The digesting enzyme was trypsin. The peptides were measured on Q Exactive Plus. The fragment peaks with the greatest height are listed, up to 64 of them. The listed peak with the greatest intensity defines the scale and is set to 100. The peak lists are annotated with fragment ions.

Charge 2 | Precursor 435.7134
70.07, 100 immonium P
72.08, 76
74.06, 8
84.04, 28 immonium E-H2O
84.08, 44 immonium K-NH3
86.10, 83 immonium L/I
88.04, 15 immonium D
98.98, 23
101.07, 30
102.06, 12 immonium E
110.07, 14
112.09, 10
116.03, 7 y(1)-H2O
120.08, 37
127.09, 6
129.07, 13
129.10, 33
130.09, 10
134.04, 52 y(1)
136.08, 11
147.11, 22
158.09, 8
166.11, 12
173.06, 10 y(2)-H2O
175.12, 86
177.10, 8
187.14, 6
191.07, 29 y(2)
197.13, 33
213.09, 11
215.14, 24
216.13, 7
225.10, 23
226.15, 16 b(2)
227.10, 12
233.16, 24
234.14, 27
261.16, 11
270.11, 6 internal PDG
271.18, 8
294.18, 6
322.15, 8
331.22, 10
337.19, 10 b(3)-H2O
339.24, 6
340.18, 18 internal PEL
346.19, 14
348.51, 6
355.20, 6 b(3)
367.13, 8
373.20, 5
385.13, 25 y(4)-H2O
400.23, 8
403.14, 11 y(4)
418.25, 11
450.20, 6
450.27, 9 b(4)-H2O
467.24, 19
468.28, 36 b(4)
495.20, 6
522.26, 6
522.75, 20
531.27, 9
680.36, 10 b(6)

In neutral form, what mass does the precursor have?
It is 869.412 Da, since (m/z − 1.00728) × 2 gives that value.

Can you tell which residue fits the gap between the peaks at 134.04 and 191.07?
Gap: 57.03 | Match: glycine (G) | Residue mass: 57.02

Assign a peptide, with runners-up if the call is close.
{"KPELPDGD": "almost certain, 98%"}

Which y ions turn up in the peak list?
y1, y2 and y4.

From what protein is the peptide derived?
Scinderin (Scin, Q60604), residues 227 to 234.

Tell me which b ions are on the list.
b2, b3, b4 and b6.

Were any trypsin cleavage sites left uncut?
No missed sites.